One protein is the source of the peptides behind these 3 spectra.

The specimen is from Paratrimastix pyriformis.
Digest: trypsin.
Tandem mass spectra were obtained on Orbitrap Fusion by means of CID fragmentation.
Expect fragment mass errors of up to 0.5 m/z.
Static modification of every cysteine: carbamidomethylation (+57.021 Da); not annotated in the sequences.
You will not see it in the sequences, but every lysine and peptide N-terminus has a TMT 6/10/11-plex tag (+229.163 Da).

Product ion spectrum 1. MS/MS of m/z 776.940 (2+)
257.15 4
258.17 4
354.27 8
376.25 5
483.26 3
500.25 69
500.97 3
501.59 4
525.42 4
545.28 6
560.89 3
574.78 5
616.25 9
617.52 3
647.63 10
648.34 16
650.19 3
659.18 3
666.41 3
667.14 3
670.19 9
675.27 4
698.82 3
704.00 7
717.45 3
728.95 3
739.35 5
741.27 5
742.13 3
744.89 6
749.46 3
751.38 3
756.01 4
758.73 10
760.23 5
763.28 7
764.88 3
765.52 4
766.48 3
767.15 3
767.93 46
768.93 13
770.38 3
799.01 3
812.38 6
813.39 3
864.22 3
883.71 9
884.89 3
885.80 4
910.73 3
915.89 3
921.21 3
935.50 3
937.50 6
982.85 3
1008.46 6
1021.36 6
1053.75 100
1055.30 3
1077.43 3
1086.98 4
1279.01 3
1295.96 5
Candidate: MAIAPVAGIPQQQ
P(correct): 99%
Not ruled out: nothing close
Interpreted peaks: 500.25: y4, 670.19: y6, 741.27: y7, 937.50: y9, 1008.46: y10, 545.28: b3, 616.25: b4, 812.38: b6, 883.71: b7, 1053.75: b9, 257.15: y2-18, 483.26: y4-17, 767.93: precursor-18(2+), 742.13: y7+i, 813.39: b6+i, 884.89: b7+i

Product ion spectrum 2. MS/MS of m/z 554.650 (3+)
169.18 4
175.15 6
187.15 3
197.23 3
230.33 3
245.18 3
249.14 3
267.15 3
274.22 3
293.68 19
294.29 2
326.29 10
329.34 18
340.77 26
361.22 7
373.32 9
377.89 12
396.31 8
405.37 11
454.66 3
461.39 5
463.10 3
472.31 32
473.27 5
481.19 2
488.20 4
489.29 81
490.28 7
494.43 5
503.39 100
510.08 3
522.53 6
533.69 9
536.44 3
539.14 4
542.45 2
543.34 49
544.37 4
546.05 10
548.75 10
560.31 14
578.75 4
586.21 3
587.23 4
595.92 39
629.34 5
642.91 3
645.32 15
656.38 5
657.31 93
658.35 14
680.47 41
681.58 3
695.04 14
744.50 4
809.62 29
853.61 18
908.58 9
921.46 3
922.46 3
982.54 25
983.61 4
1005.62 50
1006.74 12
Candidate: MQPAPVEHAVVVR
P(correct): 99%
Not ruled out: nothing close
Interpreted peaks: 175.15: y1, 274.22: y2, 373.32: y3, 187.15: y3(2+), 472.31: y4, 543.34: y5, 680.47: y6, 340.77: y6(2+), 809.62: y7, 405.37: y7(2+), 908.58: y8, 1005.62: y9, 503.39: y9(2+), 361.22: b1, 489.29: b2, 293.68: b3(2+), 657.31: b4, 329.34: b4(2+), 377.89: b5(2+), 853.61: b6, 982.54: b7, 560.31: b8(2+), 595.92: b9(2+), 645.32: b10(2+), 695.04: b11(2+), 744.50: b12(2+), 396.31: y7-18(2+), 461.39: a2, 548.75: precursor-18(3+), 473.27: y4+i, 490.28: b2+i, 544.37: y5+i, 658.35: b4+i, 681.58: y6+i, 983.61: b7+i, 1006.74: y9+i

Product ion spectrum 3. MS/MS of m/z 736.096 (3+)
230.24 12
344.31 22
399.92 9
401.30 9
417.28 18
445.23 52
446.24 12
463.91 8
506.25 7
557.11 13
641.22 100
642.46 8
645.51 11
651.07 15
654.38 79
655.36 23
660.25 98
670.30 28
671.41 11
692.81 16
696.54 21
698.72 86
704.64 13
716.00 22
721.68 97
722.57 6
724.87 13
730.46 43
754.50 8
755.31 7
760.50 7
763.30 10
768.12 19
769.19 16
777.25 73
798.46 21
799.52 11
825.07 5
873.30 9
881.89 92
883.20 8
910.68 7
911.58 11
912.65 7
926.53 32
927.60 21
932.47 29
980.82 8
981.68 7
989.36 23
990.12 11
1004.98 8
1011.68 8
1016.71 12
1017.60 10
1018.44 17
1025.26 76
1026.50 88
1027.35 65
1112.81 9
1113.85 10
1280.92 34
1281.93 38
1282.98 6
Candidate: NTPQQQPATKPATRPL
P(correct): 99%
Not ruled out: nothing close
Interpreted peaks: 654.38: y6, 1011.68: y7, 506.25: y7(2+), 1112.81: y8, 557.11: y8(2+), 1280.92: y10, 641.22: y10(2+), 881.89: y14(2+), 932.47: y15(2+), 344.31: b1, 445.23: b2, 670.30: b4, 798.46: b5, 399.92: b5(2+), 926.53: b6, 463.91: b6(2+), 777.25: b10(2+), 911.58: b13(2+), 660.25: b14(3+), 692.81: b15(3+), 768.12: b10-18(2+), 980.82: b14-18(2+), 417.28: a2, 730.46: precursor-18(3+), 446.24: b2+i, 655.36: y6+i, 671.41: b4+i, 799.52: b5+i, 927.60: b6+i

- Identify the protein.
  Ribosome production factor 1 (PAPYR_6219, A0ABQ8UI52).

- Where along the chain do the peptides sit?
  MAIAPVAGIPQQQ (497-509), MQPAPVEHAVVVR (512-524), NTPQQQPATKPATRPL (1410-1425).

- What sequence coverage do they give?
  Sequence coverage is 3% (42 of 1488 residues).